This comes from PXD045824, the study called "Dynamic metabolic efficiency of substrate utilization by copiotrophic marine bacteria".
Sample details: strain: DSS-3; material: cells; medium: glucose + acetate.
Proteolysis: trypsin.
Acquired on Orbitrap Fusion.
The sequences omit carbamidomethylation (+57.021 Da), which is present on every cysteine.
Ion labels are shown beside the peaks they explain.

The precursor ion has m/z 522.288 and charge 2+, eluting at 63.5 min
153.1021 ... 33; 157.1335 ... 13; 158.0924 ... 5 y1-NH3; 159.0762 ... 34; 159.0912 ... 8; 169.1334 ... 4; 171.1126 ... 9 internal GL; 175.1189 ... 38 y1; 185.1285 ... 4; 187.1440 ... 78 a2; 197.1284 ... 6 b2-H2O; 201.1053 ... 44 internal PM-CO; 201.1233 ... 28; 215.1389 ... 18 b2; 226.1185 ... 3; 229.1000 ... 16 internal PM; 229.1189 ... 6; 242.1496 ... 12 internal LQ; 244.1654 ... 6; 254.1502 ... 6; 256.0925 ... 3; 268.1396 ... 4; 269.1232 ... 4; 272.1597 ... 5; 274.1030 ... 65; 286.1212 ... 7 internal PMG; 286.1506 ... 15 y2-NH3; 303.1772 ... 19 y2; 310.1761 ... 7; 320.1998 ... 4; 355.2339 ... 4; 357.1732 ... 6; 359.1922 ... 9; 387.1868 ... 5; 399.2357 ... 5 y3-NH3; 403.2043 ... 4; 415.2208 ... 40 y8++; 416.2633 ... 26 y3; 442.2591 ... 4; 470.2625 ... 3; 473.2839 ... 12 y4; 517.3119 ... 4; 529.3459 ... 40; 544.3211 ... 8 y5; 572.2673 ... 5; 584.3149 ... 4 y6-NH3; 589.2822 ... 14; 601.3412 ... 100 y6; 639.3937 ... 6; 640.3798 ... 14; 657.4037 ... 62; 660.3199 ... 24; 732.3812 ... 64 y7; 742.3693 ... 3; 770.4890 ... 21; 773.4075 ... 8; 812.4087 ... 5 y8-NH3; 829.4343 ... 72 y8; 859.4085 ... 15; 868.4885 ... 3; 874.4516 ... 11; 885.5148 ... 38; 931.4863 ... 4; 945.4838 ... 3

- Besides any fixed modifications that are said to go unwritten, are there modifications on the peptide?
  Modifications to report: none.

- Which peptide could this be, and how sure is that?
  TLPMGAGLQR
Probability correct: 99%
Likely co-fragmented peptide: SADIQLIQR, charge 2, m/z 522.30; its peaks: b2 159.0762, b3 274.1030, b4 387.1868, y4 529.3459, y5 657.4037, y6 770.4890, y7 885.5148